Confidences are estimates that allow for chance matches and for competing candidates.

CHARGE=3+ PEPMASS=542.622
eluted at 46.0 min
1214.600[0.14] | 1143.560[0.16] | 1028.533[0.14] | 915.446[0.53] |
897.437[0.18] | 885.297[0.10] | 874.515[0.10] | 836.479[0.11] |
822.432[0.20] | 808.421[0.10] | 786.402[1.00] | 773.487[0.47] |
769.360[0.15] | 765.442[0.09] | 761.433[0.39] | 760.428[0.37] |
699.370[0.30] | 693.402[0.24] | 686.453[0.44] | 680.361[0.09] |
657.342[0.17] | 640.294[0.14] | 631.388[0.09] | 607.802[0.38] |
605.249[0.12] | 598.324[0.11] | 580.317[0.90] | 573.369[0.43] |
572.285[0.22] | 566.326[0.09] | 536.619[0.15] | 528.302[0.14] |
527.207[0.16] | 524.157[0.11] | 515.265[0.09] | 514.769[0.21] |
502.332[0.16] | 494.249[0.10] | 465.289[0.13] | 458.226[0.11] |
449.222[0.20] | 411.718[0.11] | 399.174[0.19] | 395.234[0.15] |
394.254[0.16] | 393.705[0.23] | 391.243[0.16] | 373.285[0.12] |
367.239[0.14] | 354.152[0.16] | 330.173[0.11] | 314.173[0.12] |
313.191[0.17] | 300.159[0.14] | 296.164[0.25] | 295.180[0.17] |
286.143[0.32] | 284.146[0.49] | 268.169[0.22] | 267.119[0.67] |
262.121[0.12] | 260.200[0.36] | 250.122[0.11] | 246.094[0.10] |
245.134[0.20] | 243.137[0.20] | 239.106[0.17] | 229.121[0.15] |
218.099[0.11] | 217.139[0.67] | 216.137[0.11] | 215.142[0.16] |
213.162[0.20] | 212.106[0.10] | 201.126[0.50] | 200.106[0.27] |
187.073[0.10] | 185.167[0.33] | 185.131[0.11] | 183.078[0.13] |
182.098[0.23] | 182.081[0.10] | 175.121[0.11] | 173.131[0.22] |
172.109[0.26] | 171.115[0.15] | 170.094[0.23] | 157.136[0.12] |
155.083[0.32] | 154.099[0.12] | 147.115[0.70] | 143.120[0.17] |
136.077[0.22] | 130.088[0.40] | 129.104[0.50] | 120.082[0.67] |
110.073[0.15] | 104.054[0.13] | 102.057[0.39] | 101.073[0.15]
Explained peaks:
y1: 147.115
y2: 260.200
y3: 391.243
y4: 528.302
y6: 699.370
y7: 786.402
y7^2: 393.705
y8: 915.446
y8^2: 458.226
y9: 1028.533
y9^2: 514.769
y10: 1143.560
y10^2: 572.285
y11: 1214.600
y11^2: 607.802
y12^2: 657.342
b2: 200.106
b3: 313.191
b6: 598.324
y1-H2O: 129.104
y1-NH3: 130.088
y8-H2O: 897.437
y8-H2O^2: 449.222
b2-NH3: 183.078
b3-H2O: 295.180
b3-NH3: 296.164
b4-H2O: 394.254
b4-NH3: 395.234
b5-H2O: 465.289
b6-H2O: 580.317
b7-H2O: 693.402
a1: 101.073
a2: 172.109
parent-H2O^3: 536.619
internal VA-CO: 143.120
internal AI-CO: 157.136
internal VA: 171.115
internal AI: 185.131
internal IV-CO: 185.167
internal AD: 187.073
internal DL-CO: 201.126
internal IV: 213.162
internal LE-CO: 215.142
internal ML-CO: 217.139
internal DL: 229.121
internal LE: 243.137
internal ML: 245.134
internal VAD: 286.143
internal ADL: 300.159
internal LES: 330.173
Imm-E: 102.057
Imm-M: 104.054
Imm-H: 110.073
Putative IDs: {"QAIVADLESGNHMLK": 0.99}
Mods: none
Theoretical neutral mass: 1624.8243 Da
Share of listed intensity explained: 60%
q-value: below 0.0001
Order not shown by the fragments: Q1-A2, G10-N11

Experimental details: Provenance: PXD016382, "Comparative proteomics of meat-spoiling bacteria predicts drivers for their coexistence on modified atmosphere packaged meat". Protease used: trypsin. Acquisition details: instrument Q Exactive HF-X, fragmentation HCD.